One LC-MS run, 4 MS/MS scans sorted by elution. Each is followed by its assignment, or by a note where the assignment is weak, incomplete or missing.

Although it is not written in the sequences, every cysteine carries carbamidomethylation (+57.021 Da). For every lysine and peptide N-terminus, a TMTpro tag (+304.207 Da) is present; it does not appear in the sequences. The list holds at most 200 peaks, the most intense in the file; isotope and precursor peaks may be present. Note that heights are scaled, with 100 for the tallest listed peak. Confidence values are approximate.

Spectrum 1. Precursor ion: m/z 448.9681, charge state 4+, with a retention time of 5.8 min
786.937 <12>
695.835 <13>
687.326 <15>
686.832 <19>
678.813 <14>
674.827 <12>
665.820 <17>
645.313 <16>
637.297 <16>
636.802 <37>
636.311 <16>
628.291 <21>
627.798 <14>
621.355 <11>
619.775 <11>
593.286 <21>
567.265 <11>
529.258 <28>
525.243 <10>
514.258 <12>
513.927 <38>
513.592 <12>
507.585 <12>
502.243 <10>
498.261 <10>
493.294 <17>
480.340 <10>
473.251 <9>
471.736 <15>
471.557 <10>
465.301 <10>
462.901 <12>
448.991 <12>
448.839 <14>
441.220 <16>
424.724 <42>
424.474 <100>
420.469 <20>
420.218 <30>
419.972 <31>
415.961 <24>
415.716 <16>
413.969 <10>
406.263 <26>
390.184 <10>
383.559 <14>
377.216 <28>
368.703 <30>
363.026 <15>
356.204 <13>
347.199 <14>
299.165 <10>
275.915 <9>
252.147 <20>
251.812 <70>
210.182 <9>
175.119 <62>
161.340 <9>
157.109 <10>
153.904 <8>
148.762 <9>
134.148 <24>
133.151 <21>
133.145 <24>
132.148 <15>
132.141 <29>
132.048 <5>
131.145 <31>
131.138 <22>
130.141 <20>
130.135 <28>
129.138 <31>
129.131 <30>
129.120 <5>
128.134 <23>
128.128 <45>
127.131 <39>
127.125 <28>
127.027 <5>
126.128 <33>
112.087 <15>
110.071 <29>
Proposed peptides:
#1 TSQS[Phospho]HDRRHER - fair
Marked peaks: 175.119 is y(1); 441.220 is y(3); 299.165 is y(4)^2; 377.216 is y(5)^2; 251.812 is y(5)^3; 406.263 is b(1); 493.294 is b(2); 621.355 is b(3); 157.109 is y(1)-H2O; 368.703 is y(5)-NH3^2; 645.313 is y(10)-H3PO4^2; 471.736 is b(6)-H3PO4^2; 465.301 is a(2); 424.474 is precursor-H3PO4^4; 110.071 is immonium H; 112.087 is immonium R-NH3; 126.128 is reporter ion; 127.125 is reporter ion; 127.131 is reporter ion; 128.128 is reporter ion; 128.134 is reporter ion; 129.131 is reporter ion; 129.138 is reporter ion; 130.135 is reporter ion; 130.141 is reporter ion; 131.138 is reporter ion; 131.145 is reporter ion; 132.141 is reporter ion; 132.148 is reporter ion; 133.145 is reporter ion; 133.151 is reporter ion; 134.148 is reporter ion; 252.147 is y(5)^3 isotope; 424.724 is precursor-H3PO4^4 isotope

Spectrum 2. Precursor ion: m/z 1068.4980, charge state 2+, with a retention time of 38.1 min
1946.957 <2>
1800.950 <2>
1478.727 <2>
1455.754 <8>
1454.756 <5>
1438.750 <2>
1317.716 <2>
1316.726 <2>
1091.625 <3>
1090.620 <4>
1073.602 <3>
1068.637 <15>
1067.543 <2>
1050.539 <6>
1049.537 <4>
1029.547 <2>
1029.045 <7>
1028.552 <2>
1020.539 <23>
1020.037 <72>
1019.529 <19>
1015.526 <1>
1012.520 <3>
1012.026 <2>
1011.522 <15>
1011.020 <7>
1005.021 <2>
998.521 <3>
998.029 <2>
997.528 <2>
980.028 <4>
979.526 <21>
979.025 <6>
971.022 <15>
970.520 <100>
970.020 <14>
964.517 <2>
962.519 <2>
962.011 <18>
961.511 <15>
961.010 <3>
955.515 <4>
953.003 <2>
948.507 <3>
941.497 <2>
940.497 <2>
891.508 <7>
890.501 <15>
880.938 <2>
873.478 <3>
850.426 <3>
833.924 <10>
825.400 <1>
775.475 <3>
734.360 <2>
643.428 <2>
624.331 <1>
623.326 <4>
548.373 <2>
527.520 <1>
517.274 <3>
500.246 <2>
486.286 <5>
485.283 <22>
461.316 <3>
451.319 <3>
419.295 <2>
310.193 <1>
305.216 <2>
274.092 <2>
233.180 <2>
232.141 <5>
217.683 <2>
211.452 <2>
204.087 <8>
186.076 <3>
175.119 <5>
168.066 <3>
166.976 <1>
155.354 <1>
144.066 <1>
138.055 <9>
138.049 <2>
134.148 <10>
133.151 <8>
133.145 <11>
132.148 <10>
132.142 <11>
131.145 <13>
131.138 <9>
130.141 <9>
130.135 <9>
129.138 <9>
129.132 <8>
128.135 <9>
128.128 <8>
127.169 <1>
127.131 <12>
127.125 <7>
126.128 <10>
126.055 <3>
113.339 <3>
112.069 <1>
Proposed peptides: unidentified

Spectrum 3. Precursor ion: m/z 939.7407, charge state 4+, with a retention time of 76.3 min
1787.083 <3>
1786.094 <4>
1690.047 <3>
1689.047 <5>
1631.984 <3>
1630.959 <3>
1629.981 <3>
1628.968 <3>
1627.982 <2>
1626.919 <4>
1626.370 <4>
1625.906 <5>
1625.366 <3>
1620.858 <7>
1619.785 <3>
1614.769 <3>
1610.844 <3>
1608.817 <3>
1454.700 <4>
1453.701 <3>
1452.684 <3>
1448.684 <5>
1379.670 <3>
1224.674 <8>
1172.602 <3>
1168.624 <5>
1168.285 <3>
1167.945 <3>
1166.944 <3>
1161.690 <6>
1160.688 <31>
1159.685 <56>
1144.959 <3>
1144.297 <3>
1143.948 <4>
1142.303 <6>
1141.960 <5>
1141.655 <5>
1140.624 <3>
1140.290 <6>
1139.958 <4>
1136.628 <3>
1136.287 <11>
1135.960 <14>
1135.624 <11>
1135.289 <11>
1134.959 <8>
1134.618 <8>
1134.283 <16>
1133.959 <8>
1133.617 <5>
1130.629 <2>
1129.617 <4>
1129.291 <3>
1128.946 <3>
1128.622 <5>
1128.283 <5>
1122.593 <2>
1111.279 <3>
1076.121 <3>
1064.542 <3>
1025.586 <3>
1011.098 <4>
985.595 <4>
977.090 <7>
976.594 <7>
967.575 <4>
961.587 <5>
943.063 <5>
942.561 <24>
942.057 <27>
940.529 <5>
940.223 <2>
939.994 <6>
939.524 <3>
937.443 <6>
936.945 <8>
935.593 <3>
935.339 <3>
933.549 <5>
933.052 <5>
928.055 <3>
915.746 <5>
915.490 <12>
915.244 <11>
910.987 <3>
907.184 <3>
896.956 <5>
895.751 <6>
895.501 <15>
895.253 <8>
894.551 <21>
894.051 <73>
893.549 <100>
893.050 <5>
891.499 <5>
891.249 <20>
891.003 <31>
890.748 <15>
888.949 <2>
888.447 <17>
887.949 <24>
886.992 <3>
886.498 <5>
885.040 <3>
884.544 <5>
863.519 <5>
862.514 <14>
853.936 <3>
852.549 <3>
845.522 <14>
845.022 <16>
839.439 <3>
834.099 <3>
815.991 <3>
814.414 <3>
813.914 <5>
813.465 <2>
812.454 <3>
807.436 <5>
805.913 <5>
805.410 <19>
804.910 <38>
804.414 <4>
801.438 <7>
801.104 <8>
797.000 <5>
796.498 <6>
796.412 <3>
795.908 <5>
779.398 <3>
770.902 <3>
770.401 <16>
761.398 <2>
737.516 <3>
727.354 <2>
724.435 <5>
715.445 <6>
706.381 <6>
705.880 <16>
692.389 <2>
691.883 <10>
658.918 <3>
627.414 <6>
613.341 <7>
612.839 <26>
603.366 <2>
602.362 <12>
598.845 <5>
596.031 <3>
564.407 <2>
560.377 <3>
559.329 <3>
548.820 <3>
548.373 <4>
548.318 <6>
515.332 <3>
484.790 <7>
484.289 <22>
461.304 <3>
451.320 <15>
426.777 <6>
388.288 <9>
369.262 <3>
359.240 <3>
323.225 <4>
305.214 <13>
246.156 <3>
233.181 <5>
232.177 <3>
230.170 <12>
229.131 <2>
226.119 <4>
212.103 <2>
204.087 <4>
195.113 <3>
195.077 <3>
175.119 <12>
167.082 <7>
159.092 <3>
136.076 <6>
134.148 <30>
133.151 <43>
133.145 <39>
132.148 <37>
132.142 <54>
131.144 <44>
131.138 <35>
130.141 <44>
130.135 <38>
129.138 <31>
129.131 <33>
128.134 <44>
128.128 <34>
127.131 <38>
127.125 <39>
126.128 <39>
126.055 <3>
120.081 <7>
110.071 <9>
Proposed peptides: none found

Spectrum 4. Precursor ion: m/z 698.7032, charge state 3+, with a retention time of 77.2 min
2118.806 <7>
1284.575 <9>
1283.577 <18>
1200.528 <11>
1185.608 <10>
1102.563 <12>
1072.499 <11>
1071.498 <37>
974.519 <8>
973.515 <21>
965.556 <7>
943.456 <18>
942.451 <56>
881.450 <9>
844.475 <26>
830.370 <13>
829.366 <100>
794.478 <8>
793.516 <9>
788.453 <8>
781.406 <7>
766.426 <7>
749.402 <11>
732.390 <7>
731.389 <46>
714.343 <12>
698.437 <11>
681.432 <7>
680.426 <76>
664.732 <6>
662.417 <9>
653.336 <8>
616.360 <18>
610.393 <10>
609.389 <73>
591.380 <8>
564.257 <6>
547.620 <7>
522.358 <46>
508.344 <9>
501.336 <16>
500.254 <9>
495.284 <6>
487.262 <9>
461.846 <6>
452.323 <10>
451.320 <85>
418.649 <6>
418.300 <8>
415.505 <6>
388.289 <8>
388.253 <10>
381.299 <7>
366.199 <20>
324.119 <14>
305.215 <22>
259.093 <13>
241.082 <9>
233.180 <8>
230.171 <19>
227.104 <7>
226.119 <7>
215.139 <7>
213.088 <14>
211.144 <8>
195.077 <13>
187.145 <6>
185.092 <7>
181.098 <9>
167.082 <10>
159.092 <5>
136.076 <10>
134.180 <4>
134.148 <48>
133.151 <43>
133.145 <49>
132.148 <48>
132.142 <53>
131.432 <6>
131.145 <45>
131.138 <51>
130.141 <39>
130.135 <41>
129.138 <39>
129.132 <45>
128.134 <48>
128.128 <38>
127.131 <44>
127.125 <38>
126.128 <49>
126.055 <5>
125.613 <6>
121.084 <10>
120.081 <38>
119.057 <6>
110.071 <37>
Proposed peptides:
#1 T[Phospho]IDDLEETLASAK - firm
Modified residues: phosphorylation on T1 | Precursor error: +4.2 ppm
Marked peaks: 451.320 is y(1); 522.358 is y(2); 609.389 is y(3); 680.426 is y(4); 793.516 is y(5); 714.343 is b(3); 829.366 is b(4); 942.451 is b(5); 1071.498 is b(6); 1200.528 is b(7); 591.380 is y(3)-H2O; 662.417 is y(4)-H2O; 388.253 is y(5)-H2O^2; 501.336 is b(2)-H3PO4; 616.360 is b(3)-H3PO4; 731.389 is b(4)-H3PO4; 844.475 is b(5)-H3PO4; 973.515 is b(6)-H3PO4; 1102.563 is b(7)-H3PO4; 1283.577 is b(8)-H2O; 187.145 is internal TL-CO; 215.139 is internal TL; 241.082 is internal EE-H2O; 259.093 is internal EE; 305.215 is whole tag; 126.128 is reporter ion; 127.125 is reporter ion; 127.131 is reporter ion; 128.128 is reporter ion; 128.134 is reporter ion; 129.132 is reporter ion; 129.138 is reporter ion; 130.135 is reporter ion; 130.141 is reporter ion; 131.138 is reporter ion; 131.145 is reporter ion; 132.142 is reporter ion; 132.148 is reporter ion; 133.145 is reporter ion; 133.151 is reporter ion; 134.148 is reporter ion; 452.323 is y(1) isotope; 610.393 is y(3) isotope; 681.432 is y(4) isotope; 732.390 is b(4)-H3PO4 isotope; 830.370 is b(4) isotope; 943.456 is b(5) isotope; 974.519 is b(6)-H3PO4 isotope; 1072.499 is b(6) isotope; 1284.575 is b(8)-H2O isotope

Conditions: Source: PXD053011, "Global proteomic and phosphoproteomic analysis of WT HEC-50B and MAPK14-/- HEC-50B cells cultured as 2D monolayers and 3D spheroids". The sample was obtained from Homo sapiens. The study asks how 3D spheroid culture, which mimics malignant peritoneal effusion, changes the proteome and phosphoproteome of high grade endometrial carcinoma cells, and whether the kinase MAPK14 (p38a) is needed for these changes. Wild type and MAPK14 knockout HEC-50B cells were grown as 2D monolayers or 3D spheroids for 12 days in biological triplicate, then TMTpro 16plex labelled and pooled. These runs are the phosphopeptide-enriched fractions of the pooled plex. Experimental condition: strain: HEC-50B; material: cells; time: 12 days culture; extract: phosphopeptides (Fe-NTA enrichment); mixed conditions: wild type and MAPK14 knockout, 2D monolayer and 3D spheroid; fraction: 4. The peptides come from proteins digested with trypsin. Peptides were fragmented with HCD and the spectra were recorded on Orbitrap Exploris 480.